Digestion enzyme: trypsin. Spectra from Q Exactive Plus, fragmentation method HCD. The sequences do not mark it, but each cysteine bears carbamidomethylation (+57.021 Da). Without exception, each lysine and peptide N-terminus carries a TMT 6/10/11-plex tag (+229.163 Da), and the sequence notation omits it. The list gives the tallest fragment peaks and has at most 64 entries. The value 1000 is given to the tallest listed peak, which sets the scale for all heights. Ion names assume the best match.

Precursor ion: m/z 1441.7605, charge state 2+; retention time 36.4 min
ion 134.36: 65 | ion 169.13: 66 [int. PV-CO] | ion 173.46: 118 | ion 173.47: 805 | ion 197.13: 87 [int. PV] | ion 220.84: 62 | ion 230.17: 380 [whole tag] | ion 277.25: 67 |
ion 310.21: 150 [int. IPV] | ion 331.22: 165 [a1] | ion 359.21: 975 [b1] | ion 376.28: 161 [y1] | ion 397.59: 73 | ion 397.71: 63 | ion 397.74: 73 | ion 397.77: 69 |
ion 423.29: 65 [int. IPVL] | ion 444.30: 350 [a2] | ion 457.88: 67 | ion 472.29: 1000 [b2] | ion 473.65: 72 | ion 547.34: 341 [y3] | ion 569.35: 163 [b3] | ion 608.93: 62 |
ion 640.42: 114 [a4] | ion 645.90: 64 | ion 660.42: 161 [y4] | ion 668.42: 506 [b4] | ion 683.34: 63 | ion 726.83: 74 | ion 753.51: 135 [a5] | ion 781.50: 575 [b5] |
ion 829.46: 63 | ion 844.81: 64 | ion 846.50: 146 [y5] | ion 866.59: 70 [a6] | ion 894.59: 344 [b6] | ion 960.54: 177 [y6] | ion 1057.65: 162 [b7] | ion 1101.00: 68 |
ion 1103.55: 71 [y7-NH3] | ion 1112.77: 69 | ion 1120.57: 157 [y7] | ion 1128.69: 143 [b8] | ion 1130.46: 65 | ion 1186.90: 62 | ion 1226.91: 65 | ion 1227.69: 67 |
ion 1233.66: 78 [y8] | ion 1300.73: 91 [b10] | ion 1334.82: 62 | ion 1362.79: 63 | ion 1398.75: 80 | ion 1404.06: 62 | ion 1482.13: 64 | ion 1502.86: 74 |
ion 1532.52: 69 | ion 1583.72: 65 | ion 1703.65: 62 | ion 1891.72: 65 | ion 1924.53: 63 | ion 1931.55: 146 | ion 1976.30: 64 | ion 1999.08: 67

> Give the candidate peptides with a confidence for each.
{"EIPVLIYAGDADYICNWLGNK": 0.99}